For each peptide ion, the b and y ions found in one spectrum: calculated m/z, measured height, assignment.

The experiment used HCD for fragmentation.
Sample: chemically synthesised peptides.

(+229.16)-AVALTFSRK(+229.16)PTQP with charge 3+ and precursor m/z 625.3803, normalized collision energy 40
116.071 -- 384 <y1>
244.129 -- 58 <y2>
301.207 -- 872 <b1>
400.276 -- 709 <b2>
442.230 -- 105 <y4>
471.313 -- 1000 <b3>
478.298 -- 209 <y6²⁺>
521.814 -- 81 <y7²⁺>
538.327 -- 291 <b8²⁺>
584.397 -- 849 <b4>
645.872 -- 58 <y9²⁺>
685.445 -- 582 <b5>
702.414 -- 163 <y10²⁺>
716.956 -- 70 <b9²⁺>
737.933 -- 430 <y11²⁺>
787.467 -- 442 <y12²⁺>
799.488 -- 233 <y5>
832.513 -- 244 <b6>
919.545 -- 140 <b7>
1042.621 -- 105 <y7>
1075.646 -- 174 <b8>
1189.689 -- 105 <y8>
1290.737 -- 209 <y9>
1403.821 -- 93 <y10>
1474.858 -- 81 <y11>

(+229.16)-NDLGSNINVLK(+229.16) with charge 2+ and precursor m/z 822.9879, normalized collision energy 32
344.213 -- 230 <b1>
376.276 -- 790 <y1>
459.240 -- 1000 <b2>
489.360 -- 540 <y2>
572.324 -- 320 <b3>
588.428 -- 200 <y3>
629.346 -- 170 <b4>
702.471 -- 360 <y4>
716.378 -- 140 <b5>
815.555 -- 140 <y5>
830.421 -- 360 <b6>
929.598 -- 100 <y6>
943.505 -- 270 <b7>
1016.630 -- 130 <y7>
1057.548 -- 370 <b8>
1073.652 -- 360 <y8>
1156.616 -- 380 <b9>
1186.736 -- 430 <y9>
1269.700 -- 290 <b10>
1301.763 -- 140 <y10>

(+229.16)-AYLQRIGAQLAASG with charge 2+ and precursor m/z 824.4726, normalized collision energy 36
163.071 -- 170 <y2>
234.108 -- 70 <y3>
301.207 -- 350 <b1>
305.146 -- 10 <y4>
418.230 -- 20 <y5>
464.271 -- 210 <b2>
516.314 -- 50 <b7²⁺>
551.832 -- 70 <b8²⁺>
577.355 -- 150 <b3>
615.861 -- 800 <b9²⁺>
672.404 -- 710 <b10²⁺>
705.413 -- 140 <b4>
707.922 -- 1000 <b11²⁺>
743.441 -- 500 <b12²⁺>
786.957 -- 210 <b13²⁺>
861.514 -- 50 <b5>
943.532 -- 50 <y10>
974.598 -- 20 <b6>
1031.620 -- 20 <b7>
1071.591 -- 80 <y11>
1102.657 -- 40 <b8>
1184.675 -- 120 <y12>
1230.716 -- 70 <b9>
1343.800 -- 20 <b10>
1347.738 -- 180 <y13>
1414.837 -- 30 <b11>
1485.874 -- 10 <b12>

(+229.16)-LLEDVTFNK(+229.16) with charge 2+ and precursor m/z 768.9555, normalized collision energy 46
343.254 -- 830 <b1>
376.276 -- 250 <y1>
456.338 -- 300 <b2>
490.319 -- 210 <y2>
585.381 -- 220 <b3>
637.387 -- 140 <y3>
700.408 -- 1000 <b4>
738.435 -- 120 <y4>
799.476 -- 120 <b5>
837.503 -- 60 <y5>
900.524 -- 60 <b6>
952.530 -- 30 <y6>
1081.573 -- 10 <y7>

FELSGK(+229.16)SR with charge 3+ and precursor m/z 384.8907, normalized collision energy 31
175.119 -- 120 <y1>
277.118 -- 110 <b2>
338.719 -- 60 <y4²⁺>
382.235 -- 320 <y5²⁺>
438.777 -- 1000 <y6²⁺>
503.298 -- 500 <y7²⁺>
763.462 -- 20 <y5>

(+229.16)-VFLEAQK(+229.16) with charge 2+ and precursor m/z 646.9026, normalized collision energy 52
329.239 -- 1000 <b1>
376.276 -- 230 <y1>
476.307 -- 570 <b2>
504.334 -- 80 <y2>
575.371 -- 80 <y3>
589.391 -- 150 <b3>
704.414 -- 30 <y4>
718.434 -- 130 <b4>
789.471 -- 10 <b5>

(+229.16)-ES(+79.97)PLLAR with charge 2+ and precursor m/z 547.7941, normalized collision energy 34
175.119 -- 530 <y1>
246.156 -- 220 <y2>
359.213 -- 120 <b1>
359.240 -- 90 <y3>
472.324 -- 10 <y4>
526.211 -- 240 <b2>
569.377 -- 1000 <y5>
736.348 -- 130 <b4>
849.432 -- 70 <b5>
920.469 -- 40 <b6>

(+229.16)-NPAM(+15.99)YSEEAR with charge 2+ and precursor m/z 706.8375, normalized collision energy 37
175.119 -- 330 <y1>
246.156 -- 650 <y2>
344.213 -- 1000 <b1>
375.199 -- 160 <y3>
441.266 -- 50 <b2>
504.241 -- 50 <y4>
512.303 -- 190 <b3>
535.235 -- 10 <y9²⁺>
591.273 -- 70 <y5>
659.338 -- 100 <b4>
754.337 -- 130 <y6>
822.402 -- 50 <b5>
901.372 -- 20 <y7>
909.434 -- 40 <b6>
972.409 -- 20 <y8>
1038.476 -- 40 <b7>
1069.462 -- 120 <y9>
1167.519 -- 70 <b8>
1238.556 -- 20 <b9>

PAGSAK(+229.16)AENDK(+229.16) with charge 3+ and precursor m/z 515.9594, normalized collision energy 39
169.097 -- 280 <b2>
226.119 -- 110 <b3>
313.151 -- 40 <b4>
371.226 -- 120 <b6²⁺>
376.276 -- 350 <y1>
406.745 -- 40 <b7²⁺>
471.266 -- 50 <b8²⁺>
491.303 -- 140 <y2>
581.845 -- 220 <y6²⁺>
605.346 -- 270 <y3>
617.364 -- 240 <y7²⁺>
660.880 -- 190 <y8²⁺>
689.391 -- 940 <y9²⁺>
724.909 -- 1000 <y10²⁺>
734.388 -- 140 <y4>
805.425 -- 190 <y5>

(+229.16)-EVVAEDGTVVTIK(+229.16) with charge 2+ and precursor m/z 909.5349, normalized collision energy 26
359.213 -- 450 <b1>
376.276 -- 780 <y1>
458.281 -- 590 <b2>
489.360 -- 300 <y2>
557.350 -- 640 <b3>
590.407 -- 640 <y3>
628.387 -- 390 <b4>
689.476 -- 420 <y4>
730.432 -- 20 <y12²⁺>
757.429 -- 390 <b5>
788.544 -- 170 <y5>
872.456 -- 1000 <b6>
889.592 -- 100 <y6>
929.478 -- 90 <b7>
946.613 -- 910 <y7>
1030.525 -- 220 <b8>
1061.640 -- 320 <y8>
1129.594 -- 300 <b9>
1190.683 -- 270 <y9>
1228.662 -- 380 <b10>
1261.720 -- 510 <y10>
1329.710 -- 150 <b11>
1360.788 -- 300 <y11>
1442.794 -- 90 <b12>
1459.857 -- 180 <y12>

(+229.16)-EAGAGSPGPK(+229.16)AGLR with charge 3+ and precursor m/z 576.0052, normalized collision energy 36
175.119 -- 1000 <y1>
359.213 -- 500 <b1>
430.250 -- 167 <b2>
487.271 -- 167 <b3>
512.827 -- 667 <y8²⁺>
558.308 -- 333 <b4>
615.330 -- 500 <b5>
648.883 -- 333 <y12²⁺>
655.877 -- 167 <b10²⁺>
684.401 -- 833 <y13²⁺>
702.362 -- 667 <b6>
719.906 -- 500 <b12²⁺>
776.448 -- 500 <b13²⁺>
1024.646 -- 167 <y8>

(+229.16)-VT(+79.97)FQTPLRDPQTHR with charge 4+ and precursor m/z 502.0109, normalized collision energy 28
175.119 -- 60 <y1>
312.178 -- 20 <y2>
319.672 -- 230 <y5²⁺>
329.239 -- 50 <b1>
373.872 -- 110 <y9³⁺>
407.555 -- 40 <y10³⁺>
413.226 -- 80 <y3>
510.253 -- 10 <b2>
511.778 -- 50 <y8²⁺>
541.284 -- 30 <y4>
560.305 -- 1000 <y9²⁺>
610.828 -- 290 <y10²⁺>
638.337 -- 110 <y5>
657.321 -- 30 <b3>
674.858 -- 30 <y11²⁺>
684.350 -- 60 <b9²⁺>
785.380 -- 50 <b4>